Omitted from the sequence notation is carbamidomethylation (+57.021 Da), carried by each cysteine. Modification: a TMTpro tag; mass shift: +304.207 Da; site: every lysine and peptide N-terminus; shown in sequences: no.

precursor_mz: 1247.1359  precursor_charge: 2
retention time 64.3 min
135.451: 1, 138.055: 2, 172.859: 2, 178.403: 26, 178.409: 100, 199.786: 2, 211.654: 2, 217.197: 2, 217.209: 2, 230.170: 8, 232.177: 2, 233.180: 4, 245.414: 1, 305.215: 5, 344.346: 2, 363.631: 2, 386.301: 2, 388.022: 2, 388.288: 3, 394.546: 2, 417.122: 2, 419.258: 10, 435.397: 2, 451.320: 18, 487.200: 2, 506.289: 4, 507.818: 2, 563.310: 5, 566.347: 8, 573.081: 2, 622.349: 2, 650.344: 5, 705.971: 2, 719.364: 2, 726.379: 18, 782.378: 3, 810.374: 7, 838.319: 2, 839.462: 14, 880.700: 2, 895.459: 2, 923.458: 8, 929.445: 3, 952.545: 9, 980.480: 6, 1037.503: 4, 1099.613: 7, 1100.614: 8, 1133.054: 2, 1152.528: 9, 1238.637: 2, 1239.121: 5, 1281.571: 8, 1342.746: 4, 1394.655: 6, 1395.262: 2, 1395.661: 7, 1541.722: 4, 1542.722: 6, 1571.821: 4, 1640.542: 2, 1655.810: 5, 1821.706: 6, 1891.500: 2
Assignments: 451.320 (y1 +K), 566.347 (y2 +D), 726.379 (y3 +C), 839.462 (y4 +L), 952.545 (y5 +L), 1099.613 (y6 +F), 419.258 (b1 +N), 506.289 (b2 +S), 563.310 (b3 +G), 650.344 (b4 +S), 810.374 (b5 +C), 923.458 (b6 +L), 980.480 (b7 +G), 1037.503 (b8 +G), 1152.528 (b9 +D), 1281.571 (b10 +E), 1394.655 (b11 +I), 1541.722 (b12 +F), 622.349 (a4), 782.378 (a5), 895.459 (a6), 305.215 (whole tag), 1100.614 (y6 M+1), 1395.661 (b11 M+1), 1542.722 (b12 M+1)
Leading candidate: NSGSCLGGDEIFLLCDK
Confidence: firm
Precursor error: +1.4 ppm
Matched intensity: 45%
Bonds covered: 16 of 16
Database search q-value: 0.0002
Source protein: Transcription factor p65 (RELA, Q04206)
Position in protein: 202-218
Species: Homo sapiens
Precursor neutral mass: 2492.257 Da

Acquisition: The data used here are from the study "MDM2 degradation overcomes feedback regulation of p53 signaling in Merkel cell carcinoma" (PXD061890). The sample derives from Homo sapiens. Cleavage enzyme: trypsin. How were the spectra acquired? On Orbitrap Fusion Lumos, using HCD.